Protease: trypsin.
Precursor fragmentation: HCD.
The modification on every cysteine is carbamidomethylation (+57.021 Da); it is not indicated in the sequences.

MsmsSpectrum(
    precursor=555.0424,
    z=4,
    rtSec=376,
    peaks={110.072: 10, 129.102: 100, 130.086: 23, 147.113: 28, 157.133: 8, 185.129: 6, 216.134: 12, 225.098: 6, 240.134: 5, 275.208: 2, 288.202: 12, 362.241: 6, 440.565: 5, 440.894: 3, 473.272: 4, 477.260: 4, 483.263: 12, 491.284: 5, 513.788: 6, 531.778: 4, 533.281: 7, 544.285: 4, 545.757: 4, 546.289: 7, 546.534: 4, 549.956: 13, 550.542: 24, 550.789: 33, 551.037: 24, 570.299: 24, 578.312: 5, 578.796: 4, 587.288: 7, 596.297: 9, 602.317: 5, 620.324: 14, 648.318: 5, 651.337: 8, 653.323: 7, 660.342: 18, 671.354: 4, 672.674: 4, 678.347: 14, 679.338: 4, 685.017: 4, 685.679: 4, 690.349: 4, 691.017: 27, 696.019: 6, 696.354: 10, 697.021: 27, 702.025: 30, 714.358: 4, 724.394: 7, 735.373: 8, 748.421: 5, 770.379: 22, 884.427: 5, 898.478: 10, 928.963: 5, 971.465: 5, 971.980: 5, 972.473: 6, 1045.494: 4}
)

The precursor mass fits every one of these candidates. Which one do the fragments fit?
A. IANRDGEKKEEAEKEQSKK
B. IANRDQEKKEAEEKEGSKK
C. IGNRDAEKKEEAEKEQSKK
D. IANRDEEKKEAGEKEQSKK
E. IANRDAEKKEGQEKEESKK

E = IANRDAEKKEGQEKEESKK.

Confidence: 99%
Peaks accounted for:
147.113	y1
275.208	y2
362.241	y3
491.284	y4
620.324	y5
748.421	y6
531.778	y9^2
596.297	y10^2
660.342	y11^2
440.565	y11^3
724.394	y12^2
483.263	y12^3
549.956	y14^3
678.347	y17^3
702.025	y18^3
185.129	b2
570.299	b5
770.379	b7
898.478	b8
513.788	b9^2
578.312	b10^2
735.373	b13^2
533.281	b14^3
971.980	b17^2
648.318	b17^3
691.017	b18^3
129.102	y1-18
130.086	y1-17
473.272	y4-18
602.317	y5-18
587.288	y10-18^2
651.337	y11-18^2
157.133	a2
550.542	precursor-18^4
550.789	precursor-17^4
216.134	SK internal
551.037	precursor-17^4 iso1
972.473	b17^2 iso1